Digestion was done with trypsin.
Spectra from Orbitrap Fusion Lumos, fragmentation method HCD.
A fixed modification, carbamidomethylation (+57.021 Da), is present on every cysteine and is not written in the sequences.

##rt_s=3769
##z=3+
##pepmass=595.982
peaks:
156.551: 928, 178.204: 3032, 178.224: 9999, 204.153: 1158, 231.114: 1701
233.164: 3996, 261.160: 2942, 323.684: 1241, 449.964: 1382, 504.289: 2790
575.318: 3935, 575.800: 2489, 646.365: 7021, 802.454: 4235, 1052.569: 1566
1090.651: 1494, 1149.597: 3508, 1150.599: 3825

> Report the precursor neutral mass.
The m/z less the proton mass (1.00728), all multiplied by 3, is 1784.924 Da.

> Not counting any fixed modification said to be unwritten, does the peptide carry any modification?
Yes, record a diglycine remnant of ubiquitin on K14.

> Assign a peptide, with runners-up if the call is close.
#1 IFFTQPSYGVAASK[GG]R | 0.99

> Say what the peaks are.
233.164,a2
261.160,b2
323.684,y5 2+
504.289,y3
575.318,y4
646.365,y5
802.454,y7
1149.597,y10
1150.599,y10 M+1

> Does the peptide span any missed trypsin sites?
Count: 0.

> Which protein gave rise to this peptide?
E3 ubiquitin-protein ligase RNFT1 (RNFT1, Q5M7Z0), residues 352 to 366.

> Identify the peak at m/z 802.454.
m/z 802.454 represents y7, namely the last 7 residues (GVAASKR), charge 1+.

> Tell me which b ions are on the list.
b2.